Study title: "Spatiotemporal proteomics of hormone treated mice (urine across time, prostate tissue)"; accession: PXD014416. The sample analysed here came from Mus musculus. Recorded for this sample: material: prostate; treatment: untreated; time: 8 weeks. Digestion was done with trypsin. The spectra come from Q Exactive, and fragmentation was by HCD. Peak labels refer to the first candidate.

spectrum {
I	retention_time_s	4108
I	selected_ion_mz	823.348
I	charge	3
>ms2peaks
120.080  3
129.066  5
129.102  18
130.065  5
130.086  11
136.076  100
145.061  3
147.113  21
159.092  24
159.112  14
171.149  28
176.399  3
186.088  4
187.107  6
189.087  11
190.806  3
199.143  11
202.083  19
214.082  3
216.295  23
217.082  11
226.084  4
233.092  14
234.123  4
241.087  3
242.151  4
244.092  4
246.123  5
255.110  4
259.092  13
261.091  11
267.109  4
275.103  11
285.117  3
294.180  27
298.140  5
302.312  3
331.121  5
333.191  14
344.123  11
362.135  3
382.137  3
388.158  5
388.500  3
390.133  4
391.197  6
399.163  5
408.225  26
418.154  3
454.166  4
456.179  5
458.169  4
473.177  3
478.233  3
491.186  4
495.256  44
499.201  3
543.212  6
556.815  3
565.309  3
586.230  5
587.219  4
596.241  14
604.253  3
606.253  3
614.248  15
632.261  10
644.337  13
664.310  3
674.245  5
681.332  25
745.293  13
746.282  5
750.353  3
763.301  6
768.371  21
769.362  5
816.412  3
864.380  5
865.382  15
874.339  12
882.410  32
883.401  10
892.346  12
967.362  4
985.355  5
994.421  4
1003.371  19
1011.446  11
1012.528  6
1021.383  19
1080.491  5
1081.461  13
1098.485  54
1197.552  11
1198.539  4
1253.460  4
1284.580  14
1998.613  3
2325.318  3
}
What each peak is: [(147.113, "y1"), (294.180, "y2"), (408.225, "y3"), (495.256, "y4"), (681.332, "y5"), (768.371, "y6"), (882.410, "y7"), (1011.446, "y8"), (1098.485, "y9"), (1197.552, "y10"), (1284.580, "y11"), (129.066, "b2"), (186.088, "b3"), (632.261, "b9"), (763.301, "b10"), (892.346, "b11"), (1021.383, "b12"), (129.102, "y1-H2O"), (130.086, "y1-NH3"), (391.197, "y3-NH3"), (478.233, "y4-NH3"), (664.310, "y5-NH3"), (750.353, "y6-H2O"), (865.382, "y7-NH3"), (994.421, "y8-NH3"), (1081.461, "y9-NH3"), (255.110, "b4-H2O"), (399.163, "b6-H2O"), (456.179, "b7-H2O"), (543.212, "b8-H2O"), (614.248, "b9-H2O"), (745.293, "b10-H2O"), (874.339, "b11-H2O"), (1003.371, "b12-H2O"), (1253.460, "b14-H2O"), (145.061, "internal-GS"), (159.112, "internal-SV-CO"), (187.107, "internal-SV"), (189.087, "internal-SE-CO"), (202.083, "internal-NS"), (217.082, "internal-SE"), (226.084, "internal-EN-H2O"), (244.092, "internal-EN"), (259.092, "internal-EE"), (261.091, "internal-ME"), (390.133, "internal-MEE"), (418.154, "internal-SENS"), (120.080, "F immonium"), (136.076, "Y immonium"), (159.092, "W immonium")]
ID: AGGSGSGSAMEEYSVSENSWSNFK (99%)
Elemental formula: C103H150N28O41S; Calculated monoisotopic mass: 2467.0234 Da; Explained intensity: 71%; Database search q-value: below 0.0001; From protein: Seminal vesicle secretory protein 5 (Svs5, P30933); Position in protein: 44-67; Residues whose order the peaks leave open: A1-G2, S4-A9